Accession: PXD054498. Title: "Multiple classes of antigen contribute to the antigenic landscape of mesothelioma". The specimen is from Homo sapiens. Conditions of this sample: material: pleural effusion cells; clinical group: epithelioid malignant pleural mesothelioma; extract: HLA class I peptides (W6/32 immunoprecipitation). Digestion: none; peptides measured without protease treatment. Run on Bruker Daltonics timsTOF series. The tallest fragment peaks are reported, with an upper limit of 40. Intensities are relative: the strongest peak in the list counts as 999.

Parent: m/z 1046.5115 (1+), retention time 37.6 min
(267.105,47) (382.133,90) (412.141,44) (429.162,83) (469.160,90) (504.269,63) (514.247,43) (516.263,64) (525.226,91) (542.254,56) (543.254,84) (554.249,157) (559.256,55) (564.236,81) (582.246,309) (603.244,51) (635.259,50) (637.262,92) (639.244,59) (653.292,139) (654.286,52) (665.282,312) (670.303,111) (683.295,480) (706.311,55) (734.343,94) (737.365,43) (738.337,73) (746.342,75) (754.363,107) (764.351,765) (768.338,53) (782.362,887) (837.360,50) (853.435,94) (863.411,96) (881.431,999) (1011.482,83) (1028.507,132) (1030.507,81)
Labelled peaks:
- 267.105: b2
- 382.133: b3
- 469.160: b4
- 554.249: a5
- 564.236: b5-H2O
- 582.246: b5
- 665.282: b6-H2O
- 683.295: b6
- 754.363: a7
- 764.351: b7-H2O
- 782.362: b7
- 853.435: a8
- 863.411: b8-H2O
- 881.431: b8
- 1028.507: precursor-H2O
Candidate: HEDSLTVVF (prob. 99%)
Modifications: none | Error: -3.6 ppm | Backbone bonds with an ion: 7 of 8 | Organism: Homo sapiens | Neutral mass: 1045.504 Da | Order taken from the database: H1-E2